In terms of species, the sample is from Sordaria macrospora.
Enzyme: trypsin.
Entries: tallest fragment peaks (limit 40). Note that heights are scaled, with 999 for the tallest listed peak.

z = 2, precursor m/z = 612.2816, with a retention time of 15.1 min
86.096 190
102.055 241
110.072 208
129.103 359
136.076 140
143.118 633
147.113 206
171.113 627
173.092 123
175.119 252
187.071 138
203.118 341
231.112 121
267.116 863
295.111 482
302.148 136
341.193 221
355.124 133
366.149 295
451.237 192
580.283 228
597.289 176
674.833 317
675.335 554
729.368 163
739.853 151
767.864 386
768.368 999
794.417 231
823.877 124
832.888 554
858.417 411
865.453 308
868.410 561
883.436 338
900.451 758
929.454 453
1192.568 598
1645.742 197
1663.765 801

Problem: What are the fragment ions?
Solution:
86.096 → imm(L/I)
102.055 → imm(E)
110.072 → imm(H)
129.103 → y1-H2O+
147.113 → y1+
231.112 → b2-CH4SO+
267.116 → a2+
295.111 → b2+
302.148 → b3-CH4SO+
341.193 → y3+
366.149 → b3+
580.283 → precursor-CH4SO++
729.368 → y6+
794.417 → y7-CH4SO+
858.417 → y7+
865.453 → y8-CH4SO+
929.454 → y8+

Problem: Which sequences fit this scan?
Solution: M[Oxidation]FAEQM[Oxidation]IGHK [very high, 99%]

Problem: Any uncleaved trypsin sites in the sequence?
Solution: No.

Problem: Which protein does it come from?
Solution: Succinate--CoA ligase [ADP-forming] subunit beta, mitochondrial (SMACR_00014, A0A8S8ZFW9), residues 114 to 123.